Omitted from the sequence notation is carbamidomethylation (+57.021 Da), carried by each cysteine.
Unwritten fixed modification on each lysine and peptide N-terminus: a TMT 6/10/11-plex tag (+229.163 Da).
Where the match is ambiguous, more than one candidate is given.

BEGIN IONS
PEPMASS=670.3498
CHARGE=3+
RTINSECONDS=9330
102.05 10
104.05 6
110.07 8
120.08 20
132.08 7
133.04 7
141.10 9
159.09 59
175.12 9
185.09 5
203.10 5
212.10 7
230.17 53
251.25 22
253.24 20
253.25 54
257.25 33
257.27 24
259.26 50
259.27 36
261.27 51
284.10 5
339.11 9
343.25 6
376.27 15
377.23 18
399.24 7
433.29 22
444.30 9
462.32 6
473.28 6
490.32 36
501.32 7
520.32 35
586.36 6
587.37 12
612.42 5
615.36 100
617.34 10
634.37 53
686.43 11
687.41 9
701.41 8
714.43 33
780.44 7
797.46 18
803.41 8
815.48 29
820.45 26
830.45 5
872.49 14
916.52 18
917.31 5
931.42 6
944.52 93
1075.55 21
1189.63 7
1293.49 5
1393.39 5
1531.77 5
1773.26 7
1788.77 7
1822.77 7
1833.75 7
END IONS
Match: FLPNECFGQTLLQGR (very high)
Mods: only the fixed ones
Molecular formula: C87[13C]4H142N23[15N]O25S
Precursor mass error: -6.3 ppm
Protein: MEGF8 (MGAL_10B076749, A0A8B6CFX8)
Position in protein: 1808-1822
Precursor neutral mass: 2008.028 Da
Ion assignments: 102.05 (imm E), 120.08 (imm F), 133.04 (imm C(cam)), 175.12 (y1), 230.17 (cleaved tag), 377.23 (b1), 462.32 (a2), 473.28 (y4), 490.32 (b2), 586.36 (y5), 587.37 (b3), 687.41 (y6), 701.41 (b4), 830.45 (b5), 872.49 (y8)
Probably mixed in: LTGNVTEMLWNSGK/3 at m/z 670.03, with 376.27 (y1), 433.29 (y2), 444.30 (b2), 501.32 (b3), 520.32 (y3), 615.36 (b4), 634.37 (y4), 714.43 (b5), 815.48 (b6), 820.45 (y5), 944.52 (b7), 1075.55 (b8)

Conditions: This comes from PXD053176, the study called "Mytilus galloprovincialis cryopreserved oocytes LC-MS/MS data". The sample under study is from Mytilus galloprovincialis. Conditions of this sample: material: oocytes; multiplexed conditions: seawater control, DMSO 1.5 M, ethylene glycol 1.5 M, each cryoprotectant with flash freezing or monitored slow freezing; fraction: 7. Proteins were proteolysed with trypsin. Spectra were acquired on LTQ Orbitrap Elite.